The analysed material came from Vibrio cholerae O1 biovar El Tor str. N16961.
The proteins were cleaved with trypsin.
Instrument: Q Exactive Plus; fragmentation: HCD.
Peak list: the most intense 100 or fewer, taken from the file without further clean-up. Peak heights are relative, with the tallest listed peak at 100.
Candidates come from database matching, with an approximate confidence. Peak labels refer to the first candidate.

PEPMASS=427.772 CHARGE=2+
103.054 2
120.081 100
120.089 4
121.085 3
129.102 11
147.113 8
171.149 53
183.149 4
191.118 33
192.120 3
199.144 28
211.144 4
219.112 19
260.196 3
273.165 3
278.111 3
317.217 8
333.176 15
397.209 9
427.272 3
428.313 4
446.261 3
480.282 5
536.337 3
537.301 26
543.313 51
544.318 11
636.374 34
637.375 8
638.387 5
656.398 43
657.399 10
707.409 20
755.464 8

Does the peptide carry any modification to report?
No.

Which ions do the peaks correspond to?
y1 (147.11), y3 (333.18), y4 (446.26), y5 (543.31), y6 (656.40), y7 (755.46), b2 (199.14), y1-H2O (129.10), y6-H2O (638.39), a2 (171.15), int(LP-CO) (183.15), int(LP) (211.14), int(PIGE) (397.21), y5 M+1 (544.32), y6 M+1 (657.40)

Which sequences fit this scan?
VVLPIGEK (secure, 99%)

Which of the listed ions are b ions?
b2.

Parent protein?
Inner membrane protein YaaH (VC_0770, Q9KTW0), residues 178 to 185.

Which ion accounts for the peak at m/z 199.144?
The ion b2 gives the peak at m/z 199.144; it corresponds to the first 2 residues (VV), charge 1+.

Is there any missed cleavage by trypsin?
Zero missed sites.